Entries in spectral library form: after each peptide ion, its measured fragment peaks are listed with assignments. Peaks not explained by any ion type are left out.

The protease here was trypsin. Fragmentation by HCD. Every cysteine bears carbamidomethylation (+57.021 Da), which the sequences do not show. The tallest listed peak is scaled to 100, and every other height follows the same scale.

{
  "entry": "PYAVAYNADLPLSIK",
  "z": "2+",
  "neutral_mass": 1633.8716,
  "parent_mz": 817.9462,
  "ms2": [[129.102,8,"y1-H2O"],[130.086,6,"y1-NH3"],[136.076,23,"imm. Y"],[143.118,4,"internal AV-CO"],[147.113,12,"y1"],[171.113,6,"internal AV"],[173.129,3,"internal LS-CO"],[183.150,5,"internal LP-CO"],[186.088,3,"internal NA"],[201.124,4,"internal LS"],[207.113,4,"internal YA-CO"],[211.144,5,"internal LP"],[233.129,74,"a2"],[235.108,10,"internal YA"],[242.151,5,"internal AVA"],[260.197,5,"y2"],[261.124,74,"b2"],[278.114,4,"internal YN"],[280.166,7,"internal PLS-H2O"],[298.176,7,"internal PLS"],[301.114,3,"internal NAD"],[332.161,100,"b3"],[334.176,5,"internal YAV"],[347.229,13,"y3"],[349.151,3,"internal AYN"],[393.249,6,"y7^2+"],[411.260,5,"internal LPLS"],[414.198,4,"internal NADL"],[431.229,21,"b4"],[474.274,9,"a5"],[502.269,14,"b5"],[539.354,5,"y5-H2O"],[557.366,62,"y5"],[670.451,21,"y6"],[785.480,10,"y7"],[856.521,10,"y8"],[965.441,5,"b9"],[970.560,21,"y9"],[1078.525,5,"b10"],[1133.624,24,"y10"],[1204.658,31,"y11"],[1303.735,11,"y12"],[1374.769,15,"y13"],[1537.840,4,"y14"]]
}
Confidence: 99%